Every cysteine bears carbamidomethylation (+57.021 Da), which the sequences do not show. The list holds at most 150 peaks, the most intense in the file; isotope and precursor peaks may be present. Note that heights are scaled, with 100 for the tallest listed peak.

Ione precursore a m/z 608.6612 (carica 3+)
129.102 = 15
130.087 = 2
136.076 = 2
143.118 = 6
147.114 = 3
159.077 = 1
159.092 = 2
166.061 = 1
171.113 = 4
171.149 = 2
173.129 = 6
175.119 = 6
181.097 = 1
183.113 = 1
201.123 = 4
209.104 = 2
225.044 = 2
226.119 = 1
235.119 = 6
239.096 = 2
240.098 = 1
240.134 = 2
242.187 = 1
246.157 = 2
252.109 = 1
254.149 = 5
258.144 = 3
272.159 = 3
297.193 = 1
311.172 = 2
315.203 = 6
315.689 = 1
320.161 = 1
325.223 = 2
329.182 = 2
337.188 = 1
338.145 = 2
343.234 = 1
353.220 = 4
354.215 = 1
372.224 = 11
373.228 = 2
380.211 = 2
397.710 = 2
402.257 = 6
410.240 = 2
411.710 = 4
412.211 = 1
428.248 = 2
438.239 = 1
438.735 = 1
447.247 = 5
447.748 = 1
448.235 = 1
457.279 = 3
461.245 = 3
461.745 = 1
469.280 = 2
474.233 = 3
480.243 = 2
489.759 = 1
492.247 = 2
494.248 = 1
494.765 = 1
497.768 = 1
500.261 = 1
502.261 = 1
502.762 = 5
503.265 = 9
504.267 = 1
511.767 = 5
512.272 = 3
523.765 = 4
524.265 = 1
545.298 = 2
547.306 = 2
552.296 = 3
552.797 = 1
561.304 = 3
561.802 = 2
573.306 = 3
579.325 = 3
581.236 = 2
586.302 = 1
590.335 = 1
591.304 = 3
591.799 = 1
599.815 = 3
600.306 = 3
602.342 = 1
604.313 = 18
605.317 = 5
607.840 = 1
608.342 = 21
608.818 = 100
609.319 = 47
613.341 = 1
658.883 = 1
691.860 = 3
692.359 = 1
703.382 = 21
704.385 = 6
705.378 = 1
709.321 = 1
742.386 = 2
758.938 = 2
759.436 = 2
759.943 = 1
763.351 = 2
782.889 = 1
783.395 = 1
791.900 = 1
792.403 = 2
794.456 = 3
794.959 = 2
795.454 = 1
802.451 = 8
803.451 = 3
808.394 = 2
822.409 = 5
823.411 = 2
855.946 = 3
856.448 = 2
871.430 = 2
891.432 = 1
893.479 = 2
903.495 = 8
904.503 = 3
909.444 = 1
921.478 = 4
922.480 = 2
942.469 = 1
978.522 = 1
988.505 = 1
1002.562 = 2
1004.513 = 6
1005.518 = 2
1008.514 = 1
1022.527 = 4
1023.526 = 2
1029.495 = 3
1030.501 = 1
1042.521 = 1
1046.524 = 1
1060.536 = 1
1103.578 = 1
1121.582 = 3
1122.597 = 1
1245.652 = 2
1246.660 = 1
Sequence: IKEAHGGEVTVVTMGPAK 99%
Matched intensity: 41%; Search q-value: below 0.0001; Source protein: Electron transfer flavoprotein subunit beta (fixA, Q0RDG6); Protein's organism: Frankia alni; Observed mass: 1822.962 Da; Residues the ladder does not order: E3-A4, G6-E8, P16-A17
Peak labels: 147.114 (y1) | 315.203 (y3) | 372.224 (y4) | 503.265 (y5) | 604.313 (y6) | 703.382 (y7) | 802.451 (y8) | 903.495 (y9) | 1002.562 (y10) | 1245.652 (y13) | 691.860 (y14(2+)) | 791.900 (y16(2+)) | 855.946 (y17(2+)) | 242.187 (b2) | 579.325 (b5) | 822.409 (b8) | 411.710 (b8(2+)) | 921.478 (b9) | 461.245 (b9(2+)) | 1022.527 (b10) | 511.767 (b10(2+)) | 561.304 (b11(2+)) | 129.102 (y1-H2O) | 130.087 (y1-NH3) | 201.123 (y2-NH3) | 297.193 (y3-H2O) | 354.215 (y4-H2O) | 586.302 (y6-H2O) | 782.889 (y16-H2O(2+)) | 353.220 (b3-H2O) | 1004.513 (b10-H2O) | 502.762 (b10-H2O(2+)) | 1103.578 (b11-H2O) | 552.296 (b11-H2O(2+)) | 343.234 (a3) | 893.479 (a9) | 209.104 (int AH) | 226.119 (int GPA) | 240.134 (int KE-H2O) | 252.109 (int HGG) | 258.144 (int KE) | 311.172 (int KEA-H2O) | 329.182 (int KEA) | 338.145 (int EAH) | 373.228 (y4+i) | 412.211 (b8(2+)+i) | 461.745 (b9(2+)+i) | 504.267 (y5+i) | 512.272 (b10(2+)+i) | 552.797 (b11-H2O(2+)+i) | 561.802 (b11(2+)+i) | 605.317 (y6+i) | 692.359 (y14(2+)+i) | 704.385 (y7+i) | 783.395 (y16-H2O(2+)+i) | 792.403 (y16(2+)+i) | 803.451 (y8+i) | 823.411 (b8+i) | 856.448 (y17(2+)+i) | 904.503 (y9+i) | 922.480 (b9+i) | 1005.518 (b10-H2O+i) | 1023.526 (b10+i) | 1246.660 (y13+i)

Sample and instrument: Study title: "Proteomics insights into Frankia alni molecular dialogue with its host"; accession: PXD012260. organism=Frankia alni ACN14a. Sample details: strain: ACN14a. Digestion was done with trypsin. Spectra from Q Exactive.